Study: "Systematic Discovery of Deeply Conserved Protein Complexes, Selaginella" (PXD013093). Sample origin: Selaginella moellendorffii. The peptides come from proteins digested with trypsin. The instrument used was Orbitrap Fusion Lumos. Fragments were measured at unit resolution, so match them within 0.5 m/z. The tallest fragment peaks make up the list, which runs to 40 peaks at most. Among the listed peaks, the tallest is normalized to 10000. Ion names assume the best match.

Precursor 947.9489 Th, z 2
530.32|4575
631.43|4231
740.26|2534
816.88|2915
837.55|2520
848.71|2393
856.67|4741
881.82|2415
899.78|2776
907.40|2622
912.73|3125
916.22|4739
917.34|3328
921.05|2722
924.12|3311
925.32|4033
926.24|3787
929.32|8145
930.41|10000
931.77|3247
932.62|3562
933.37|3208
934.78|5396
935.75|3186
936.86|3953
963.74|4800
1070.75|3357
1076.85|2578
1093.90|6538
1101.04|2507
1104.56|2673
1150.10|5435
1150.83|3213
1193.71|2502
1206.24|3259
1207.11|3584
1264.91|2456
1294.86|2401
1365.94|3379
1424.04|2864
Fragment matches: y4 = 530.32; y5 +T = 631.43; y8 +NAM(+15.99) = 963.74; y9 +I = 1076.85; y11 +AM(+15.99) = 1294.86; y12 +E = 1424.04; b9 = 932.62; b12 +NAM(+15.99) = 1264.91; b13 +T = 1365.94
Putative peptide: SLSIAEAM(+15.99)INAM(+15.99)TPEER, strong
PTMs: oxidation on M8 and oxidation on M12
Elemental formula: C77H131N21O30S2
Calculated mass: 1893.8812 Da
Matched intensity: 21%
Cleavages seen: 6 of 16
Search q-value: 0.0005
Order not shown by the fragments: S1-A5, A7-M8, N10-M12, P14-R17